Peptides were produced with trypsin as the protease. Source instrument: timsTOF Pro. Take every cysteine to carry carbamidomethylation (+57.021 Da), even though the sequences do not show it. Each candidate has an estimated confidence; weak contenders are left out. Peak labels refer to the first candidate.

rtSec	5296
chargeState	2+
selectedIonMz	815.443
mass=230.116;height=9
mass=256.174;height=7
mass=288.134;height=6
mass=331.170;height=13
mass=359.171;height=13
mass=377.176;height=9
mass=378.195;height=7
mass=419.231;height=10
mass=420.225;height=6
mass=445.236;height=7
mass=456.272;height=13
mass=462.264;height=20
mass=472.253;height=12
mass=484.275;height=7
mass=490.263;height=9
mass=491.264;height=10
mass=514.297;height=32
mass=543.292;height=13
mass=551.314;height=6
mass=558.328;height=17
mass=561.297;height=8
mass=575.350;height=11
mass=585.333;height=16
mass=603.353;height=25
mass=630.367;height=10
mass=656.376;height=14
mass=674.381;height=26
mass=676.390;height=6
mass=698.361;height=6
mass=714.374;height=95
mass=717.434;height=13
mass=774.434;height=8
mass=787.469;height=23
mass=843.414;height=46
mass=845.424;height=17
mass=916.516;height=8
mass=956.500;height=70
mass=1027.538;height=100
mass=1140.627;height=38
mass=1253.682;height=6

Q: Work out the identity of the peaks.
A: [(230.116, "b3"), (359.171, "b4-H2O"), (377.176, "b4"), (419.231, "internal ASFL"), (472.253, "b5-H2O"), (490.263, "b5"), (575.350, "a6"), (585.333, "b6-H2O"), (603.353, "b6"), (656.376, "b7-H2O"), (674.381, "b7"), (714.374, "y6"), (787.469, "b8"), (843.414, "y7"), (916.516, "b9"), (956.500, "y8"), (1027.538, "y9"), (1140.627, "y10")]

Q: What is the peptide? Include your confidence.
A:
1. AASFLLALEPELEAR (99%)

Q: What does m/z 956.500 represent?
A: m/z 956.500 represents y8, namely the last 8 residues (LEPELEAR), charge 1+.

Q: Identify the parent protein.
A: Dolichyl-diphosphooligosaccharide--protein glycosyltransferase subunit 1 (RPN1, A0AAA9TFB6), residues 161 to 175.

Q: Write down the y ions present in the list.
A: y6, y7, y8, y9 and y10.

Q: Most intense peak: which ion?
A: m/z 1027.538 is identified as y9, representing the last 9 residues (ALEPELEAR), charge 1+.